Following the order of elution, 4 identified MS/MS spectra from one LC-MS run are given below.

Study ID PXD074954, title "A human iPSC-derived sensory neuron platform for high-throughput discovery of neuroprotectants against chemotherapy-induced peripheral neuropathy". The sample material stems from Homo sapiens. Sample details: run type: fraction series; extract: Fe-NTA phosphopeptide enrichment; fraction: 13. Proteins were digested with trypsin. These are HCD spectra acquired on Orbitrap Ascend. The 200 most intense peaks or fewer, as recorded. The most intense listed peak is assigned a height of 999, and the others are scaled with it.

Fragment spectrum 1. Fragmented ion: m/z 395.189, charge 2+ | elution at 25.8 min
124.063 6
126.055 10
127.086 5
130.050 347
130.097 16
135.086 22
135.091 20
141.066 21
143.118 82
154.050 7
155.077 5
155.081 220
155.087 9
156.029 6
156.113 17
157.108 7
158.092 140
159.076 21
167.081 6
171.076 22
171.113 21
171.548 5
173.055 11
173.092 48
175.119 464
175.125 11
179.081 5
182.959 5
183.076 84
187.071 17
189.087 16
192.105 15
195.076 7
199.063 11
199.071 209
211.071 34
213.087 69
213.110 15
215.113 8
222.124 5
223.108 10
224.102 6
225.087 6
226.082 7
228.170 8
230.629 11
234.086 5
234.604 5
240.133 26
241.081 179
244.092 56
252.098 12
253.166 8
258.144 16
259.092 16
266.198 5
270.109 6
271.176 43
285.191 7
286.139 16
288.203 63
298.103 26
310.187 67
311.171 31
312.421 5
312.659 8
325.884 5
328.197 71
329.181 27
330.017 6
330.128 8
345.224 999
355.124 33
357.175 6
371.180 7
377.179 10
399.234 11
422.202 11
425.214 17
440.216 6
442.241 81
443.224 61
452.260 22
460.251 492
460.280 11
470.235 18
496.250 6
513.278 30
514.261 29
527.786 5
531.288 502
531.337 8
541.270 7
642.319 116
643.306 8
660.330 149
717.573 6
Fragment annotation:
ion	m/z
y1 +R	175.119
y2 +L	288.203
y3 +G	345.224
y4 +D	460.251
y4^2	230.629
y5 +A	531.288
y6 +E	660.330
b2 +[+42.0106]-SE	259.092
b3 +A	330.128
y1-H2O	157.108
y1-NH3	158.092
y2-NH3	271.176
y3-NH3	328.197
y4-H2O	442.241
y4-NH3	443.224
y5-H2O	513.278
y5-NH3	514.261
y6-H2O	642.319
y6-NH3	643.306
b2-H2O	241.081
int GL-CO	143.118
int AD-CO	159.076
int GL	171.113
int DG	173.055
int AD	187.071
int ADG	244.092
int DGL	286.139
int ADGL	357.175
Shortlist:
1. [+42.0106]-SEADGLR (0.95)
PTMs: acetylation on the N-terminus | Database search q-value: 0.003 | Protein: Adipocyte plasma membrane-associated protein (APMAP, Q9HDC9) | Location: 2-8 | Protein's organism: Homo sapiens

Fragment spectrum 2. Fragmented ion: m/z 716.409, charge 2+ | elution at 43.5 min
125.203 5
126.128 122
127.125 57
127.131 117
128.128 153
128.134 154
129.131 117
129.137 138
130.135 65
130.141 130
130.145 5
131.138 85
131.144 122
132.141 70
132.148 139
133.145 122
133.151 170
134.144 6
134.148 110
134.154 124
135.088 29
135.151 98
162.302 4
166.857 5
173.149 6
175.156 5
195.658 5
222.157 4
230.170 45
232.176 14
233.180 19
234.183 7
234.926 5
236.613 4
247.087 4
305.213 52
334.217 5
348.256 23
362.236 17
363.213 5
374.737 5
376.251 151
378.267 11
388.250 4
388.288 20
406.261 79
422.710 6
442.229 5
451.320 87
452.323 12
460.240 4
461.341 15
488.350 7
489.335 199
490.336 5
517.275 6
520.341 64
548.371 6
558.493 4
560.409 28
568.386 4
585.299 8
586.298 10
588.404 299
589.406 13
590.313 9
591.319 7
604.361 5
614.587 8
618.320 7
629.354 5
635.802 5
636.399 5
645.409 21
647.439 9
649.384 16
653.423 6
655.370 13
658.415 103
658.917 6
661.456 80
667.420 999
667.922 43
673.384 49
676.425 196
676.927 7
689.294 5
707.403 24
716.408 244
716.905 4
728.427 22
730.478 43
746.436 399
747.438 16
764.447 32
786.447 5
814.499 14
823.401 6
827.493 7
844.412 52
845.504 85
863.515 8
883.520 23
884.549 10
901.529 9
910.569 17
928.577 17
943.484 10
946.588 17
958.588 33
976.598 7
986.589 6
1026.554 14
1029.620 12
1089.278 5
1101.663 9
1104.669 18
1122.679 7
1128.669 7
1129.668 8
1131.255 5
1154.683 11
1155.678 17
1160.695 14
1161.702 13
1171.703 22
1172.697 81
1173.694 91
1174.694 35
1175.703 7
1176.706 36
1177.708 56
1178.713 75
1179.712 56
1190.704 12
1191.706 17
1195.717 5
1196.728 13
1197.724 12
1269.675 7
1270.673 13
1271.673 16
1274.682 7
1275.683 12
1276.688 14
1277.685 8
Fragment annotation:
ion	m/z
y1 +K[+304.2071]	451.320
y2 +S[+79.9663]	618.320
y4 +PE	844.412
y4^2	422.710
y5 +V	943.484
b1 +[+304.2071]-A	376.251
b2 +I	489.335
b3 +V	588.404
b5 +PE	814.499
y2-H3PO4	520.341
y3-H3PO4	649.384
y4-H3PO4	746.436
y5-H3PO4	845.504
y6-H3PO4	958.588
b6-H3PO4	883.520
a1	348.256
a2	461.341
a3	560.409
prec-H3PO4^2	667.420
prec-H2O^2	707.403
prec^2	716.408
whole tag	305.213
reporter ion	126.128
reporter ion	127.125
reporter ion	127.131
reporter ion	128.128
reporter ion	128.134
reporter ion	129.131
reporter ion	129.137
reporter ion	130.135
reporter ion	130.141
reporter ion	130.145
reporter ion	131.138
reporter ion	131.144
reporter ion	132.141
reporter ion	132.148
reporter ion	133.145
reporter ion	133.151
reporter ion	134.144
reporter ion	134.148
reporter ion	134.154
reporter ion	135.151
y1 iso1	452.323
b2 iso1	490.336
b3 iso1	589.406
prec-H3PO4^2 iso1	667.922
prec^2 iso1	716.905
y4-H3PO4 iso1	747.438
Shortlist:
1. [+304.2071]-AIVPES[+79.9663]K[+304.2071] (0.90)
PTMs: a TMTpro tag on the N-terminus, phosphorylation on S6 and a TMTpro tag on K7 | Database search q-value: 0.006 | Protein: Phospholipid phosphatase 3 (PLPP3, O14495) | Location: 9-15 | Protein's organism: Homo sapiens

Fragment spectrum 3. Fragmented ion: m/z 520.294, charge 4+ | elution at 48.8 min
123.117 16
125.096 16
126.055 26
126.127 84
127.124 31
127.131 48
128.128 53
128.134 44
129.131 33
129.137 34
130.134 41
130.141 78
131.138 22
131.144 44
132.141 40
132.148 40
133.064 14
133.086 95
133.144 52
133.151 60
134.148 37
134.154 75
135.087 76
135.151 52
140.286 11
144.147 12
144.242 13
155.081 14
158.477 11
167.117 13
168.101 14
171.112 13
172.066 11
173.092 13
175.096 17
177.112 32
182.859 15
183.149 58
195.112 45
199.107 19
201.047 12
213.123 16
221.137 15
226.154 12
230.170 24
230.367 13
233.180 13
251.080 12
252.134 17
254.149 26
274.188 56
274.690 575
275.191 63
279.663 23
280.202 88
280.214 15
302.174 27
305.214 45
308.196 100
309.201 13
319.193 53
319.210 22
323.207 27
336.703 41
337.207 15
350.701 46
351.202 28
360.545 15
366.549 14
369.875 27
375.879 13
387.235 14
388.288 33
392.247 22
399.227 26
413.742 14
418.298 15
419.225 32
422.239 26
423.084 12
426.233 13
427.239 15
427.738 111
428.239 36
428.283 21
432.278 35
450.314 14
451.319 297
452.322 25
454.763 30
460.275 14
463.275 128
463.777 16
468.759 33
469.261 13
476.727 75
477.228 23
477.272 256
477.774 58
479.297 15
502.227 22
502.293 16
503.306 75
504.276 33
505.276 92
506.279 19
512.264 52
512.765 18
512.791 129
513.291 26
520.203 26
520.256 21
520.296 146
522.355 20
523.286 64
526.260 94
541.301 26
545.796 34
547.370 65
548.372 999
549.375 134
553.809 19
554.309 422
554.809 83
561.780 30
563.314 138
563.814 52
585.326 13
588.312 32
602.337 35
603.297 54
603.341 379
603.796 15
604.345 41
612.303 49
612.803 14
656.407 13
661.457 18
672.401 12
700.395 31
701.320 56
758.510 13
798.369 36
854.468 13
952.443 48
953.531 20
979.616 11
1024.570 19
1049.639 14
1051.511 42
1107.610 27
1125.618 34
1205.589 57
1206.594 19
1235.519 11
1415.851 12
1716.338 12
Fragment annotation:
ion	m/z
y1 +K[+304.2071]	451.319
y2 +P	548.372
y2^2	274.690
y3 +I	661.457
y4 +P	758.510
y5^2 +P	428.283
b1 +[+304.2071]-S	392.247
b3 +QT[+79.9663]	701.320
b4 +P	798.369
b6 +PG	952.443
b7 +V	1051.511
b2-H2O	502.293
b3-H3PO4	603.341
b4-H3PO4	700.395
b6-H3PO4	854.468
b7-H3PO4	953.531
b8-H3PO4	1024.570
b9-H3PO4	1125.618
b9-H2O	1205.589
prec^4	520.296
int PG	155.081
int PP-CO	167.117
int VA	171.112
int AT	173.092
int PP	195.112
int TP	199.107
int PPG	252.134
int PGV	254.149
int PPI	308.196
int PPGV	351.202
int PPGVA	422.239
int PGVAT	426.233
int PPGVAT	523.286
whole tag	305.214
reporter ion	126.127
reporter ion	127.124
reporter ion	127.131
reporter ion	128.128
reporter ion	128.134
reporter ion	129.131
reporter ion	129.137
reporter ion	130.134
reporter ion	130.141
reporter ion	131.138
reporter ion	131.144
reporter ion	132.141
reporter ion	132.148
reporter ion	133.144
reporter ion	133.151
reporter ion	134.148
reporter ion	134.154
reporter ion	135.151
y2^2 iso1	275.191
int PPI iso1	309.201
y1 iso1	452.322
y2 iso1	549.375
b3-H3PO4 iso1	604.345
b9-H2O iso1	1206.594
Shortlist:
1. [+304.2071]-SQT[+79.9663]PPGVATPPIPK[+304.2071] (0.95)
2. [+304.2071]-S[+79.9663]QTPPGVATPPIPK[+304.2071] (0.05)
PTMs: a TMTpro tag on the N-terminus, phosphorylation on T3 and a TMTpro tag on K14 | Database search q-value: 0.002 | Protein: Mediator of RNA polymerase II transcription subunit 1 (MED1, Q15648) | Location: 1049-1062 | Protein's organism: Homo sapiens

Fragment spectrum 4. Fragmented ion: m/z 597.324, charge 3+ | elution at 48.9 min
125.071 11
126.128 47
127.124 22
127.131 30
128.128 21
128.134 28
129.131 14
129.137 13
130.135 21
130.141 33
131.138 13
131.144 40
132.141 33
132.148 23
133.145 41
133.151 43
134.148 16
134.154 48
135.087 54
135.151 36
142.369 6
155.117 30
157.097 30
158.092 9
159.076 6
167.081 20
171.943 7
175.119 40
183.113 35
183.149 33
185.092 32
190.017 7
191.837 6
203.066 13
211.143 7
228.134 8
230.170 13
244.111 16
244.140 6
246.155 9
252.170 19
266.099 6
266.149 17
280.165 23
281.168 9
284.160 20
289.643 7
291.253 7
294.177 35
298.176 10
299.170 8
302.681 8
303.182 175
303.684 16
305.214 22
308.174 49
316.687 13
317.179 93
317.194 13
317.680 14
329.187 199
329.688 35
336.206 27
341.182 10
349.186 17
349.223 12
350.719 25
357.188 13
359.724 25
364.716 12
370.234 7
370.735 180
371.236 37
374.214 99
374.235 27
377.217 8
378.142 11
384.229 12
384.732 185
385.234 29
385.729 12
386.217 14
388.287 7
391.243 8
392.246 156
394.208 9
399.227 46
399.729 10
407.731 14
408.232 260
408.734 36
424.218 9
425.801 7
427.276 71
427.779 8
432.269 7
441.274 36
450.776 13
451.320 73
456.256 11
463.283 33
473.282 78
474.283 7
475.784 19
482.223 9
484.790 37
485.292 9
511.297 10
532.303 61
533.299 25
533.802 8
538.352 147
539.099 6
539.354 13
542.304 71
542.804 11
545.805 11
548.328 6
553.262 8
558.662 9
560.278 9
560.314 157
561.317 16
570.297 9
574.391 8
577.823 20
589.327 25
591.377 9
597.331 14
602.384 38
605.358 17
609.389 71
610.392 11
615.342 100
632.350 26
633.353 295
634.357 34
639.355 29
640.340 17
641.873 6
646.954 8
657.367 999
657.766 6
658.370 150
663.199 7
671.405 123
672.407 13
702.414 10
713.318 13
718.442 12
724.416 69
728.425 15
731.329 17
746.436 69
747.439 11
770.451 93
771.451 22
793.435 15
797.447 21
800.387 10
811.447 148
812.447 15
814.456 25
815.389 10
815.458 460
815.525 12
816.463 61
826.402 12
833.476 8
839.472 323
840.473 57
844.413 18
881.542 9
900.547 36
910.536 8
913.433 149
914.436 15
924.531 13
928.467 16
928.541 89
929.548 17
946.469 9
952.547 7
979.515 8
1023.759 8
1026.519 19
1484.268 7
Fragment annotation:
ion	m/z
y1 +K[+304.2071]	451.320
y2 +S	538.352
y3 +A	609.389
y4 +D	724.416
y5 +S	811.447
y6 +L	924.531
y7^2 +P	511.297
b1 +[+304.2071]-S	392.246
b3 +PI	602.384
b6 +S[+79.9663]PL	979.515
y3-H2O	591.377
y5-H2O	793.435
y8-H3PO4^2	545.805
b4-H3PO4	671.405
b6-H3PO4	881.542
a3	574.391
whole tag	305.214
reporter ion	126.128
reporter ion	127.124
reporter ion	127.131
reporter ion	128.128
reporter ion	128.134
reporter ion	129.131
reporter ion	129.137
reporter ion	130.135
reporter ion	130.141
reporter ion	131.138
reporter ion	131.144
reporter ion	132.141
reporter ion	132.148
reporter ion	133.145
reporter ion	133.151
reporter ion	134.148
reporter ion	134.154
reporter ion	135.151
y2 iso1	539.354
y3 iso1	610.392
b4-H3PO4 iso1	672.407
y5 iso1	812.447
Shortlist:
1. [+304.2071]-SPIS[+79.9663]PLSDASK[+304.2071] (0.90)
PTMs: a TMTpro tag on the N-terminus, phosphorylation on S4 and a TMTpro tag on K11 | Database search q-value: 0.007 | Protein: AF4/FMR2 family member 3 (AFF3, P51826) | Location: 878-888 | Protein's organism: Homo sapiens